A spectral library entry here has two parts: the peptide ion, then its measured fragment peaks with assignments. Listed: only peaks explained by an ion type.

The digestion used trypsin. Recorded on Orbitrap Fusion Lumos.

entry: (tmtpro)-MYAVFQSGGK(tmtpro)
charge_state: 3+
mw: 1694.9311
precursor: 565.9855
mz: [120.08, 216.10, 226.16, 254.67, 276.13, 283.19, 305.21, 363.17, 381.72, 408.26, 436.25, 451.32, 508.34, 571.32, 599.32, 634.38, 642.36, 652.39, 670.35, 741.43, 762.44, 763.43, 769.42, 780.45, 888.50, 916.49, 927.52]
intensity: [512, 13, 16, 28, 116, 14, 58, 17, 67, 34, 184, 129, 212, 43, 355, 27, 79, 466, 999, 105, 23, 109, 782, 47, 22, 116, 15]
assignment: ["immonium F", "internal-QS", "y(1)^2", "y(2)^2", "internal-FQ", "y(3)^2", "whole tag", "internal-FQS", "y(5)-H2O^2", "a(1)", "b(1)", "y(1)", "y(2)", "a(2)", "b(2)", "y(4)-H2O", "a(3)", "y(4)", "b(3)", "a(4)", "y(5)-H2O", "y(5)-NH3", "b(4)", "y(5)", "a(5)", "b(5)", "y(6)"]
P(correct): 99%